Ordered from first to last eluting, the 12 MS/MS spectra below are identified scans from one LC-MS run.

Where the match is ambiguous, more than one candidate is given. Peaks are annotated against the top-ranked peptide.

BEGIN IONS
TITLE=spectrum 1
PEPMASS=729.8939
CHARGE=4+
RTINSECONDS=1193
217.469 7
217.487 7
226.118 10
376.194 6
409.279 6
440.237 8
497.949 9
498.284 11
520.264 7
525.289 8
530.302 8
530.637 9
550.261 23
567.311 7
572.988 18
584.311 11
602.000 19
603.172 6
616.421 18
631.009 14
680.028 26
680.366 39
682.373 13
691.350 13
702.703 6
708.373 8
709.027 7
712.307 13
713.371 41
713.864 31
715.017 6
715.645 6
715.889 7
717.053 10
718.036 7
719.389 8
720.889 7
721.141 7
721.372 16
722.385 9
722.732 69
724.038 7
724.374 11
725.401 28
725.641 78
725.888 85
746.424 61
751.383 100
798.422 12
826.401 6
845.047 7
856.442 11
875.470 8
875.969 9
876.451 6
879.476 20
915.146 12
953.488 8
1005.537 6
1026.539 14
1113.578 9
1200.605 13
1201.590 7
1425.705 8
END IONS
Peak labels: 525.29 is y4 | 751.38 is y6 | 376.19 is y6²⁺ | 879.48 is y7 | 440.24 is y7²⁺ | 1026.54 is y8 | 1113.58 is y9 | 1200.61 is y10 | 1425.71 is y12 | 713.37 is y12²⁺ | 875.47 is y15²⁺ | 520.26 is b8²⁺ | 584.31 is b9²⁺ | 682.37 is b11²⁺ | 746.42 is b12²⁺ | 497.95 is b12³⁺ | 530.30 is b13³⁺ | 572.99 is b14³⁺ | 602.00 is b15³⁺ | 631.01 is b16³⁺ | 680.03 is b17³⁺ | 722.73 is b18³⁺ | 725.40 is p-H2O⁴⁺ | 725.64 is p-NH3⁴⁺ | 226.12 is internal PQ | 498.28 is b12³⁺ M+1 | 530.64 is b13³⁺ M+1 | 680.37 is b17³⁺ M+1 | 725.89 is p-NH3⁴⁺ M+1 | 875.97 is y15²⁺ M+1
Proposed sequence: REERPENKKPVKPQSSFKPENHVR
Confidence: high, 90%
Calculated mass: 2915.5478 Da
Error: -0.5 ppm
Backbone bonds with an ion: 11 of 23
Protein's organism: Mus musculus
Observed mass: 2915.546 Da

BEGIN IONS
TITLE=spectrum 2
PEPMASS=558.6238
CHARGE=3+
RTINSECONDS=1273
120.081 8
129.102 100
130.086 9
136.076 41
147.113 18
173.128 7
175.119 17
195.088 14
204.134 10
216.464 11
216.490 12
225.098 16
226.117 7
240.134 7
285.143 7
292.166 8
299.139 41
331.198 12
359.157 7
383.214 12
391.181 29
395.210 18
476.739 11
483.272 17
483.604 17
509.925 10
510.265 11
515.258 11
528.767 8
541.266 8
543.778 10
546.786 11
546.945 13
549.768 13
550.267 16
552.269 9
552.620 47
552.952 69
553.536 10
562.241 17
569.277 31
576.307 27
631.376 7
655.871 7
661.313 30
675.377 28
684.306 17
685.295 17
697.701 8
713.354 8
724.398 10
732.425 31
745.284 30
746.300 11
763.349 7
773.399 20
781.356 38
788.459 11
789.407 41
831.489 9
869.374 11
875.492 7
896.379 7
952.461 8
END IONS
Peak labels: 147.11 is y1 | 204.13 is y2 | 576.31 is y5 | 675.38 is y6 | 788.46 is y7 | 875.49 is y8 | 773.40 is y15²⁺ | 129.10 is y1-H2O | 130.09 is y1-NH3 | 299.14 is b6-H2O²⁺ | 684.31 is b7-H2O | 685.30 is b7-NH3 | 781.36 is b8-H2O | 391.18 is b8-H2O²⁺ | 869.37 is b9-NH3 | 541.27 is b11-NH3²⁺ | 552.62 is p-H2O³⁺ | 552.95 is p-NH3³⁺
Proposed sequence: QGSGRESPSLVSREGK
Confidence: high, 90%
Calculated mass: 1672.8493 Da
Error: +0.2 ppm
Backbone bonds with an ion: 7 of 15
Protein's organism: Mus musculus
Observed mass: 1672.850 Da

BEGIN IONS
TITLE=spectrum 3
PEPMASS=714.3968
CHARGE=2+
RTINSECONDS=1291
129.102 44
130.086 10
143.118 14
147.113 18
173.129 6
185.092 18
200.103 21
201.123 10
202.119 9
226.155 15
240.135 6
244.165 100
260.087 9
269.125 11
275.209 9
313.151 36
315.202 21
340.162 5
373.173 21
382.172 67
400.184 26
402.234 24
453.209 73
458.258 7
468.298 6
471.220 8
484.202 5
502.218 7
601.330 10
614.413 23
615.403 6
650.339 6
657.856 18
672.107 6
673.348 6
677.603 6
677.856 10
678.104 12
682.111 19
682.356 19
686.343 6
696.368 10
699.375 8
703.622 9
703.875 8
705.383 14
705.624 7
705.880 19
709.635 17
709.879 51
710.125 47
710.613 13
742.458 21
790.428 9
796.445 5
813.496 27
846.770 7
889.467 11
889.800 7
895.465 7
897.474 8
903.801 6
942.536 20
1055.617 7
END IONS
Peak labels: 147.11 is y1 | 275.21 is y2 | 742.46 is y7 | 813.50 is y8 | 942.54 is y9 | 1055.62 is y10 | 657.86 is y13²⁺ | 201.12 is b2 | 373.17 is b4 | 686.34 is b7 | 129.10 is y1-H2O | 130.09 is y1-NH3 | 240.14 is b3-H2O | 173.13 is a2 | 705.88 is p-NH3²⁺
Proposed sequence: LSGDLEAGAPKNKK
Confidence: very high, 99%
Calculated mass: 1426.7780 Da
Error: +0.7 ppm
Backbone bonds with an ion: 8 of 13
Protein's organism: Mus musculus
Observed mass: 1426.779 Da

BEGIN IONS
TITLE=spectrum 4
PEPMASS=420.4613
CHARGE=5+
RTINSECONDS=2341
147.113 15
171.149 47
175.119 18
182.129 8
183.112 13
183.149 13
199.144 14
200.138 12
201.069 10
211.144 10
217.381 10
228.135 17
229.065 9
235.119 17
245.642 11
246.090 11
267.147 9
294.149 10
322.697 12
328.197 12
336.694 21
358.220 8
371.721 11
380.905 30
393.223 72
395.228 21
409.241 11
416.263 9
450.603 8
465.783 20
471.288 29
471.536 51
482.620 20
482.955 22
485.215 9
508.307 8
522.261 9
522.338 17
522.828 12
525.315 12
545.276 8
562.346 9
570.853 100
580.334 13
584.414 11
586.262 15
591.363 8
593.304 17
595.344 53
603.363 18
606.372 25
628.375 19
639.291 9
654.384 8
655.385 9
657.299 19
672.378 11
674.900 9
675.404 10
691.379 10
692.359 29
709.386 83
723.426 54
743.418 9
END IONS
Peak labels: 175.12 is y1 | 409.24 is y6²⁺ | 465.78 is y7²⁺ | 570.85 is y9²⁺ | 380.91 is y9³⁺ | 606.37 is y10²⁺ | 674.90 is y11²⁺ | 723.43 is y12²⁺ | 482.62 is y12³⁺ | 525.32 is y13³⁺ | 591.36 is y15³⁺ | 199.14 is b2 | 508.31 is b5-NH3 | 171.15 is a2 | 482.96 is y12³⁺ M+1 | 675.40 is y11²⁺ M+1
Proposed sequence: VVQVVKPHAPLIKFPNRR
Confidence: very high, 99%
Calculated mass: 2097.2687 Da
Error: +0.7 ppm
Backbone bonds with an ion: 10 of 17
Observed mass: 2097.270 Da

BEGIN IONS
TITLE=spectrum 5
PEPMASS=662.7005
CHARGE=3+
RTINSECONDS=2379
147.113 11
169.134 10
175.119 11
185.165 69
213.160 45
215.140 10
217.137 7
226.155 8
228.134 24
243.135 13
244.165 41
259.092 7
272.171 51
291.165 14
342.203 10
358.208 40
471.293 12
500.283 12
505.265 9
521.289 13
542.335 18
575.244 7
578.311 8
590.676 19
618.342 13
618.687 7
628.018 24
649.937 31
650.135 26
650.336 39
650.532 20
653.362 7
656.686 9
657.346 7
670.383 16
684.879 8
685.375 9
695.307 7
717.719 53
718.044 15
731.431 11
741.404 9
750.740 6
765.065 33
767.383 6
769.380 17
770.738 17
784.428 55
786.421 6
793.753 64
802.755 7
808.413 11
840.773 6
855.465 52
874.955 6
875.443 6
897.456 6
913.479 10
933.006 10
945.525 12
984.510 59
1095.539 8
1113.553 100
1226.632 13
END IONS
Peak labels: 147.11 is y1 | 291.17 is y3 | 505.27 is y5 | 618.34 is y6 | 731.43 is y7 | 945.53 is y9 | 590.68 is y16³⁺ | 575.24 is b5 | 913.48 is b8 | 521.29 is b9²⁺ | 684.88 is b12²⁺ | 685.38 is b12²⁺ M+1
Proposed sequence: TDSRDKPLKDVIIVDSGK
Confidence: high, 90%
Calculated mass: 1985.0793 Da
Error: +0.2 ppm
Backbone bonds with an ion: 9 of 17
Protein's organism: Mus musculus
Observed mass: 1985.080 Da

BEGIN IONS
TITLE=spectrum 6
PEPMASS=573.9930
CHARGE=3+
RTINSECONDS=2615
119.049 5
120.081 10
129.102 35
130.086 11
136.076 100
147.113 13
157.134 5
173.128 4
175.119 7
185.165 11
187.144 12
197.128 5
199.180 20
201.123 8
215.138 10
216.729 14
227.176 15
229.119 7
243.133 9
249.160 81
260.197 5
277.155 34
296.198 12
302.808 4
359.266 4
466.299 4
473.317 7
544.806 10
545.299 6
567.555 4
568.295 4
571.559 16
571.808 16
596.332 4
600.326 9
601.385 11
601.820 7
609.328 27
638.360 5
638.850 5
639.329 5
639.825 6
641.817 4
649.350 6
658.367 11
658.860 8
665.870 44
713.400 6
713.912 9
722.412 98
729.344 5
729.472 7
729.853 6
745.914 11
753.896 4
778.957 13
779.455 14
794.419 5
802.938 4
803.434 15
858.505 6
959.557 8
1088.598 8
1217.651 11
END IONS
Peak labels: 147.11 is y1 | 473.32 is y4 | 601.39 is y5 | 729.47 is y6 | 959.56 is y8 | 1088.60 is y9 | 544.81 is y9²⁺ | 1217.65 is y10 | 609.33 is y10²⁺ | 665.87 is y11²⁺ | 722.41 is y12²⁺ | 778.96 is y13²⁺ | 277.16 is b2 | 129.10 is y1-H2O | 130.09 is y1-NH3 | 600.33 is y10-H2O²⁺ | 713.40 is y12-H2O²⁺ | 249.16 is a2 | 199.18 is internal LL-CO | 215.14 is internal LE-CO | 227.18 is internal LL | 243.13 is internal LE | 136.08 is Imm-Y | 779.46 is y13²⁺ M+1
Proposed sequence: YLLLEETEKQAVRK
Confidence: very high, 99%
Calculated mass: 1718.9567 Da
Error: +0.3 ppm
Backbone bonds with an ion: 10 of 13
Protein's organism: Mus musculus
Observed mass: 1718.957 Da

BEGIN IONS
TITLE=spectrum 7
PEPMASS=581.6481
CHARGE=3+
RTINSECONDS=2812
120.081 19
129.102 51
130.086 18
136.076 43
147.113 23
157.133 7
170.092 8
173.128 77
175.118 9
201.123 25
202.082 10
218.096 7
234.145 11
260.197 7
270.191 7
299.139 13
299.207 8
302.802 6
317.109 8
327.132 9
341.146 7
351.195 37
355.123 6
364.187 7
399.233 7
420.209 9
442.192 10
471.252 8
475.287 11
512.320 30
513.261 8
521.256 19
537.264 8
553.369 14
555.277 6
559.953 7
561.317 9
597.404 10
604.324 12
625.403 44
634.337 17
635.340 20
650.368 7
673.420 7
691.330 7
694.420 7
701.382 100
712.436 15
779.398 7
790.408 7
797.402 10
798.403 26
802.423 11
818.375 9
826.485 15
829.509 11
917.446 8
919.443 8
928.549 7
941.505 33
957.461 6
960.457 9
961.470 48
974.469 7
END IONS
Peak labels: 147.11 is y1 | 260.20 is y2 | 475.29 is y4 | 604.32 is y5 | 701.38 is y6 | 351.20 is y6²⁺ | 802.42 is y7 | 917.45 is y8 | 270.19 is b2 | 399.23 is b3 | 512.32 is b4 | 625.40 is b5 | 712.44 is b6 | 826.49 is b7 | 941.51 is b8 | 471.25 is b8²⁺ | 129.10 is y1-H2O | 130.09 is y1-NH3 | 694.42 is b6-H2O | 513.26 is b9-NH3²⁺ | 790.41 is b14-NH3²⁺ | 597.40 is a5 | 317.11 is internal SND | 341.15 is internal PEN | 442.19 is internal TPEN | 555.28 is internal PENTL
Proposed sequence: IRELLSNDTPENTLK
Confidence: very high, 99%
Calculated mass: 1741.9210 Da
Error: +0.8 ppm
Backbone bonds with an ion: 12 of 14
Protein's organism: Mus musculus
Observed mass: 1741.922 Da
Likely also present: SIYYITGESK [z=2] - 201.12 is b2 | 234.15 is y2 | 364.19 is b3 | 420.21 is y4 | 521.26 is y5 | 634.34 is y6 | 797.40 is y7 | 798.40 is b7

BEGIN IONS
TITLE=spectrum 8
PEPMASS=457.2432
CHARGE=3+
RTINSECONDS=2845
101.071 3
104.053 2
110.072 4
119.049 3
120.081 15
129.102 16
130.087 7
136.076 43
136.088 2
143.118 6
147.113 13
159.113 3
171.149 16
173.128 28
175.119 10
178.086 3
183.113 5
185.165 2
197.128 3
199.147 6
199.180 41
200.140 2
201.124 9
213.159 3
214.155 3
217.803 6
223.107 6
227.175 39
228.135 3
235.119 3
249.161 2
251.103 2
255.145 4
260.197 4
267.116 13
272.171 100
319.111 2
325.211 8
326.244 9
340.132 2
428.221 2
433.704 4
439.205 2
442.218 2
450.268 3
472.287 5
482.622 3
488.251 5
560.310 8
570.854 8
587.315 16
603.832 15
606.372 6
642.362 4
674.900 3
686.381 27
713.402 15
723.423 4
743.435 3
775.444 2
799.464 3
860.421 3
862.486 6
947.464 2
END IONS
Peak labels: 147.11 is y1 | 260.20 is y2 | 775.44 is y6 | 862.49 is y7 | 560.31 is y10²⁺ | 603.83 is y11²⁺ | 251.10 is b2 | 129.10 is y1-H2O | 130.09 is y1-NH3 | 223.11 is a2 | 104.05 is Imm-M | 136.08 is Imm-Y
Proposed sequence: YSGSLSVREMLK
Confidence: very high, 99%
Calculated mass: 1368.7071 Da
Error: +0.5 ppm
Backbone bonds with an ion: 6 of 11
Protein's organism: Mus musculus
Observed mass: 1368.708 Da

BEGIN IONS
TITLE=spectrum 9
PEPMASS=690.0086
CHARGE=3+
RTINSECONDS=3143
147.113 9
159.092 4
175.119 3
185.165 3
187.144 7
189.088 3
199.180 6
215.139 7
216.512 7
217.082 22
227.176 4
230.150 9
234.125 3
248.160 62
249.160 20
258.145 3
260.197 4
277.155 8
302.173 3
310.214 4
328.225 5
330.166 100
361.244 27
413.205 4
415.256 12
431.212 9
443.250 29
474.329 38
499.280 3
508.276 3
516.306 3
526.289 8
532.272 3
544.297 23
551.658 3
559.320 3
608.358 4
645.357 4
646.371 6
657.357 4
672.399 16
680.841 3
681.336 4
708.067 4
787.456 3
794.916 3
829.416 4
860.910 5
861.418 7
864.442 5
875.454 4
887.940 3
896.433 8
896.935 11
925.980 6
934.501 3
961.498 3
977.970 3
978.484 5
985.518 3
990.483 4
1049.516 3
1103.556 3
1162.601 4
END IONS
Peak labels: 147.11 is y1 | 787.46 is y6 | 934.50 is y7 | 1049.52 is y8 | 1162.60 is y9 | 860.91 is y14²⁺ | 896.43 is y15²⁺ | 977.97 is y16²⁺ | 277.16 is b2 | 985.52 is y8-CH4SO | 864.44 is y15-CH4SO²⁺ | 249.16 is a2 | 861.42 is y14²⁺ M+1 | 896.94 is y15²⁺ M+1
Proposed sequence: LYASDQEVLDM[Oxidation]HSFLRK
Confidence: high, 90%
Calculated mass: 2067.0095 Da
Error: -2.7 ppm
Backbone bonds with an ion: 8 of 16
Protein's organism: Mus musculus
Observed mass: 2067.004 Da

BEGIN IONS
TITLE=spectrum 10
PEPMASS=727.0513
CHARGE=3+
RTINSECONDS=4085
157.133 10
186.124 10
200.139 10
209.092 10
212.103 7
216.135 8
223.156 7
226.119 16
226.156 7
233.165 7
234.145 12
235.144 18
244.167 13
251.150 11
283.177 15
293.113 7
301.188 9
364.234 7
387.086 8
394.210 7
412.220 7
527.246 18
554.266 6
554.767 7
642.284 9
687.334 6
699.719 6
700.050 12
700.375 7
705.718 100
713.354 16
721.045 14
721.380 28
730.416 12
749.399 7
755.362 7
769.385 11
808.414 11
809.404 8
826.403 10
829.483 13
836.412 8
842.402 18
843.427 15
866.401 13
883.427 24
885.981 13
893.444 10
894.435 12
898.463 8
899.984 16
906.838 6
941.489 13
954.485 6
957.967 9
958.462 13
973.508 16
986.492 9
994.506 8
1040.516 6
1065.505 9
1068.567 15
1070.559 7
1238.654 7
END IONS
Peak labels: 234.15 is y2 | 1238.65 is y11 | 898.46 is y16²⁺ | 713.35 is b6 | 842.40 is b7 | 749.40 is b13²⁺ | 899.98 is b16²⁺ | 973.51 is b17²⁺ | 216.14 is y2-H2O | 200.14 is a2 | 705.72 is p-CH4SO³⁺ | 721.05 is p-H2O³⁺ | 721.38 is p-NH3³⁺
Proposed sequence: NLRDVDEVSSLLRTSIM[Oxidation]SK
Confidence: high, 90%
Calculated mass: 2178.1314 Da
Error: +0.3 ppm
Backbone bonds with an ion: 7 of 18
Observed mass: 2178.132 Da

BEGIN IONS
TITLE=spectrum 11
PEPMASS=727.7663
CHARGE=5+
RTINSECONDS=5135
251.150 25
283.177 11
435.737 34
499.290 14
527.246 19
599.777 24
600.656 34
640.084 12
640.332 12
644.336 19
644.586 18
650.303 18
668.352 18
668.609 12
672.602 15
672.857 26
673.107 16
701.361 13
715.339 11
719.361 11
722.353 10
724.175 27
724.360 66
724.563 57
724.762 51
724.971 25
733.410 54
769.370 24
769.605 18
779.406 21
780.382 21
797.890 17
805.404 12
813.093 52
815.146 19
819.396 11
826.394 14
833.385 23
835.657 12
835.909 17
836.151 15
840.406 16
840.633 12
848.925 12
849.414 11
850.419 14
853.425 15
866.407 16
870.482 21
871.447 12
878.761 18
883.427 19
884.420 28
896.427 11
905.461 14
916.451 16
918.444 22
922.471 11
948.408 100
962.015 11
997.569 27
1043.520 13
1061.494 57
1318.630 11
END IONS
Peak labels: 733.41 is y7 | 870.48 is y8 | 435.74 is y8²⁺ | 701.36 is y13²⁺ | 600.66 is y16³⁺ | 779.41 is y20³⁺ | 813.09 is y21³⁺ | 833.39 is b7 | 948.41 is b8 | 1061.49 is b9 | 599.78 is b10²⁺ | 650.30 is b11²⁺ | 780.38 is b13²⁺ | 918.44 is b15²⁺ | 724.18 is p-H2O⁵⁺ | 724.36 is p-NH3⁵⁺ | 251.15 is internal LH | 724.56 is p-NH3⁵⁺ M+1 | 724.76 is p-NH3⁵⁺ M+2
Proposed sequence: MLRTESDDLHTFLFEIRETTESLHGDISTLK
Confidence: high, 90%
Calculated mass: 3633.7985 Da
Error: -0.9 ppm
Backbone bonds with an ion: 10 of 30
Protein's organism: Mus musculus
Observed mass: 3633.795 Da

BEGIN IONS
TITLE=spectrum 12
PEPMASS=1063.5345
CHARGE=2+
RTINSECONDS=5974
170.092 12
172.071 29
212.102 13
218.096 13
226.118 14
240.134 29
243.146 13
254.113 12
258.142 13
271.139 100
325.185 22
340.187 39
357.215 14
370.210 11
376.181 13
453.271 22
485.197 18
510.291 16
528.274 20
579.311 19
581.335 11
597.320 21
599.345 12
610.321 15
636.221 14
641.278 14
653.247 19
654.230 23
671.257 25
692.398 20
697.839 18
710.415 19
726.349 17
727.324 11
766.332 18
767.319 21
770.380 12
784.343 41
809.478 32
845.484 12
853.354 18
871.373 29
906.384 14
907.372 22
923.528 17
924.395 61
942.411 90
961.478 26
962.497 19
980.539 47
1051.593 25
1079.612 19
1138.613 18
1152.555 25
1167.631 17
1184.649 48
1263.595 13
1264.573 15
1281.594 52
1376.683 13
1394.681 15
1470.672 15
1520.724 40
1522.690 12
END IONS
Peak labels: 376.18 is y4 | 1184.65 is y12 | 485.20 is b5 | 671.26 is b7 | 784.34 is b8 | 871.37 is b9 | 942.41 is b10 | 1152.56 is b12 | 1281.59 is b13 | 1394.68 is b14 | 1167.63 is y12-NH3 | 653.25 is b7-H2O | 654.23 is b7-NH3 | 766.33 is b8-H2O | 767.32 is b8-NH3 | 853.35 is b9-H2O | 924.40 is b10-H2O | 1263.60 is b13-H2O | 1264.57 is b13-NH3 | 1376.68 is b14-H2O | 1520.72 is b16-H2O | 172.07 is internal NG | 240.13 is internal LGS-H2O | 258.14 is internal LGS | 271.14 is internal VNG | 340.19 is internal PLE | 357.22 is internal GSLV | 370.21 is internal VNGV | 453.27 is internal PLEL | 510.29 is internal PLELG | 597.32 is internal PLELGS
Proposed sequence: GPSENGELSAPLELGSLVNGVS
Confidence: high, 90%
Calculated mass: 2125.0539 Da
Error: +0.3 ppm
Backbone bonds with an ion: 9 of 21
Protein's organism: Mus musculus
Observed mass: 2125.054 Da

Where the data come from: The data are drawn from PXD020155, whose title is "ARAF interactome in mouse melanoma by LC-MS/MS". The sample was taken from Mus musculus. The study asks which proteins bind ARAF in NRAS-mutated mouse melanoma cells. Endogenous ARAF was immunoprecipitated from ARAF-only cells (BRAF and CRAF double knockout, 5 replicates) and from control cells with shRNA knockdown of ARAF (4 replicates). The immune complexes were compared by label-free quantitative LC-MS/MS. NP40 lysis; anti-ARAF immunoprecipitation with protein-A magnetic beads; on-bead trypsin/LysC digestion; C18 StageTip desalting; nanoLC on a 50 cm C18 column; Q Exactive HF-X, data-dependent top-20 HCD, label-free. Conditions of this sample: strain: NRAS-mutated mouse melanoma cells; material: cultured melanoma cells; medium: HAM F-12 with 10% fetal bovine serum; extract: anti-ARAF immunoprecipitation, on-bead tryptic digest. Digest: trypsin. For these measurements the instrument was Q Exactive HF-X and fragmentation was done by HCD.